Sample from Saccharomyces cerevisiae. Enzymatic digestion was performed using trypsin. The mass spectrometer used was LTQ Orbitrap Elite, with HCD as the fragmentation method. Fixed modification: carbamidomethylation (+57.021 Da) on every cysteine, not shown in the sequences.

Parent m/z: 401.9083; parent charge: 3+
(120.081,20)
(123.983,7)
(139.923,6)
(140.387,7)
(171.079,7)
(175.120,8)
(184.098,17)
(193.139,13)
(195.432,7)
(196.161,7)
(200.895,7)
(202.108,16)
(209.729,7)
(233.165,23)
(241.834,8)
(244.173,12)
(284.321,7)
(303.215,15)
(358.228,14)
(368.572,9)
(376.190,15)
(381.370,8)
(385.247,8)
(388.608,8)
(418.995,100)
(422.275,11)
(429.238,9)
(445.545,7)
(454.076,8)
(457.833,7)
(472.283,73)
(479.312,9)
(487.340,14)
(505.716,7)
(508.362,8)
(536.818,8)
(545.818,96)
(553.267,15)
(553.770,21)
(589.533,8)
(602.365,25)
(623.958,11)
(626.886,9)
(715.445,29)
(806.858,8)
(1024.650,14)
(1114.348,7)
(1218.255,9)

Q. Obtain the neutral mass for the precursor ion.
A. Result 1202.703 Da; calc: (m/z − 1.00728) × 3.

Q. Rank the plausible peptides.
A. {"LFK(+100.02)LDAIKR": 0.99}

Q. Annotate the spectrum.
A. 175.120 y1, 303.215 y2, 487.340 y4, 244.173 y4++, 715.445 y6, 358.228 y6++, 472.283 y7++, 545.818 y8++, 602.365 b4, 536.818 y8-H2O++, 233.165 a2, 376.190 internal-FK(+100.02), 120.081 imm(F)